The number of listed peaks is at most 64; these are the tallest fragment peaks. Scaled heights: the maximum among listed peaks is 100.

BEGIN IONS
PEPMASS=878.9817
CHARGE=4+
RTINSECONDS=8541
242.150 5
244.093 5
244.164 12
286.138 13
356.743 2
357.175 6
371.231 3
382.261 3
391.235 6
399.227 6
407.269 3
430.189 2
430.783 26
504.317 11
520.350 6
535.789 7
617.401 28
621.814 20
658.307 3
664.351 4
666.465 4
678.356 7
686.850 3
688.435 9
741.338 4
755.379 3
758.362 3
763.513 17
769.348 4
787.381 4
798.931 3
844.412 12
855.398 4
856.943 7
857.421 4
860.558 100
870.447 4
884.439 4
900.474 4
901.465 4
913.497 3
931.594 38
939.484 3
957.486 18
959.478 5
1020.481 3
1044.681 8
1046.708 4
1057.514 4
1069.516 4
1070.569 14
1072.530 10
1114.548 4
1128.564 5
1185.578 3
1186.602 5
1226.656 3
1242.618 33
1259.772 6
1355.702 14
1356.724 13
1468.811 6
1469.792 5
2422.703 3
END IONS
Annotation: 244.16: y2, 666.47: y6, 763.51: y7, 382.26: y7++, 860.56: y8, 430.78: y8++, 931.59: y9, 1044.68: y10, 1259.77: y12, 286.14: b3, 399.23: b4, 844.41: b8, 957.49: b9, 1070.57: b10, 535.79: b10++, 1242.62: b12, 621.81: b12++, 1355.70: b13, 678.36: b13++, 1468.81: b14, 798.93: b15++, 939.48: b9-H2O, 1069.52: b20-NH3++, 371.23: a4, 242.15: LQ internal, 244.09: QD internal, 357.18: LQD internal, 391.24: PPPV internal, 504.32: PPPVL internal, 520.35: PPVLI internal, 617.40: PPPVLI internal
Matches:
1. AVDLSKDDLLGDILQDLNTDVSQIAPPPVLIPK - confident
Formula: C157H262N38O52 | Precursor error: -1.4 ppm | Bond coverage: 16 of 32 | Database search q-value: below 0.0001

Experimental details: The sample analysed here came from Cricetulus griseus. Recorded for this sample: strain: CHO-K1 (monoclonal antibody producing); material: cells; medium: SFM-II; treatment: 37 °C (no shift). Digestion of the proteins employed trypsin. How were the spectra acquired? On Orbitrap Eclipse, using HCD.